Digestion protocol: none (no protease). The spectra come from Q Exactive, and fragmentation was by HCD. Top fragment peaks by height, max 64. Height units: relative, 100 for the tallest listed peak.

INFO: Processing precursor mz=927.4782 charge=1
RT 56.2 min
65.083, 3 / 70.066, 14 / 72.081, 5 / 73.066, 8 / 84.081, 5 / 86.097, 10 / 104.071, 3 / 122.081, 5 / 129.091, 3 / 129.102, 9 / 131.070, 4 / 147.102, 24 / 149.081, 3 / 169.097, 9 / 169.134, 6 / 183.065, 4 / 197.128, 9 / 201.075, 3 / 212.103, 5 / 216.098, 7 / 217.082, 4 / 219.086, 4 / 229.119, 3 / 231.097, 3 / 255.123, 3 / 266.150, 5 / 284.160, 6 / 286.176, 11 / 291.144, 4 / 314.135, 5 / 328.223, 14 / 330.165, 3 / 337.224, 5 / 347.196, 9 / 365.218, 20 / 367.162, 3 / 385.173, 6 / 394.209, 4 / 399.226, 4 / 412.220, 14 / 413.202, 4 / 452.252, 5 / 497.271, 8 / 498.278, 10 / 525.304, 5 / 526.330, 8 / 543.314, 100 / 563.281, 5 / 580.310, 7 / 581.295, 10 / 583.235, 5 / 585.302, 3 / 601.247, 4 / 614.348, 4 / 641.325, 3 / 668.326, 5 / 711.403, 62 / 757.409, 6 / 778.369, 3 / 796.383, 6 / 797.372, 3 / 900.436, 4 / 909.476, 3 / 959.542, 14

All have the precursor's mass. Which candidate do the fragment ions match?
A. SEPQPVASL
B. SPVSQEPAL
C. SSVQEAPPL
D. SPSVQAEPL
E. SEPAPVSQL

E, sequence SEPAPVSQL. For the b and y ions, the match counts are 5 for A, 2 for B, 1 for C, 1 for D and 10 for E.

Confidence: very strong, 99%
Fragment annotation:
* 70.066 = immonium P
* 72.081 = immonium V
* 86.097 = immonium L/I
* 169.097 = PA internal
* 169.134 = PV-CO internal
* 197.128 = PV internal
* 216.098 = SQ internal
* 217.082 = b(2)+
* 266.150 = PAP internal
* 284.160 = PVS internal
* 314.135 = b(3)+
* 347.196 = y(3)+
* 365.218 = PAPV internal
* 367.162 = b(4)-H2O+
* 385.173 = b(4)+
* 412.220 = PVSQ internal
* 452.252 = PAPVS internal
* 525.304 = y(5)-H2O+
* 543.314 = y(5)+
* 563.281 = b(6)-H2O+
* 580.310 = PAPVSQ internal
* 581.295 = b(6)+
* 614.348 = y(6)+
* 668.326 = b(7)+
* 711.403 = y(7)+
* 778.369 = b(8)-H2O+
* 796.383 = b(8)+
* 909.476 = precursor-H2O+